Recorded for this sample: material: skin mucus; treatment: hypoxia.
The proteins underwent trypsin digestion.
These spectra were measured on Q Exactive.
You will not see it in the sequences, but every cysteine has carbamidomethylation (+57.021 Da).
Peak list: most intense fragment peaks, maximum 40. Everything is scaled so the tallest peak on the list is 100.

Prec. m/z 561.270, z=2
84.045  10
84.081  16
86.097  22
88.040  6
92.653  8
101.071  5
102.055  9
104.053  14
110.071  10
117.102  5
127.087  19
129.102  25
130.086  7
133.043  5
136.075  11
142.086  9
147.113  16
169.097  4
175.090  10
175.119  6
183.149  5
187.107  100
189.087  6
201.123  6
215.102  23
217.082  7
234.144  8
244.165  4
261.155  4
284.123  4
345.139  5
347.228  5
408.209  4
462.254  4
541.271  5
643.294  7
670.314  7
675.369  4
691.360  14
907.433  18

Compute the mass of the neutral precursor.
1120.525 Da, obtained as 2 × (m/z − 1.00728).

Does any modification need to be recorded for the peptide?
No modifications to list.

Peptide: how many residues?
10 residues in total.

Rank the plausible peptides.
DVSETQDLSK (99%)

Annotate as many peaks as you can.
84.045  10 [imm(E-H2O)]
84.081  16 [imm(K-NH3)]
86.097  22 [imm(L/I)]
88.040  6 [a1]
92.653  8 [n/a]
101.071  5 [imm(Q)]
102.055  9 [imm(E)]
104.053  14 [n/a]
110.071  10 [n/a]
117.102  5 [n/a]
127.087  19 [n/a]
129.102  25 [y1-H2O]
130.086  7 [y1-NH3]
133.043  5 [n/a]
136.075  11 [n/a]
142.086  9 [n/a]
147.113  16 [y1]
169.097  4 [n/a]
175.090  10 [n/a]
175.119  6 [n/a]
183.149  5 [n/a]
187.107  100 [a2]
189.087  6 [internal-SE-CO]
201.123  6 [internal-LS]
215.102  23 [b2]
217.082  7 [internal-SE]
234.144  8 [y2]
244.165  4 [n/a]
261.155  4 [n/a]
284.123  4 [b3-H2O]
345.139  5 [internal-TQD]
347.228  5 [y3]
408.209  4 [n/a]
462.254  4 [y4]
541.271  5 [n/a]
643.294  7 [n/a]
670.314  7 [n/a]
675.369  4 [n/a]
691.360  14 [y6]
907.433  18 [y8]
Probably mixed in: SRPAEEMDSGPISSSK (3+), giving 408.209 [y4], 541.271 [b5], 670.314 [b6], 675.369 [y7]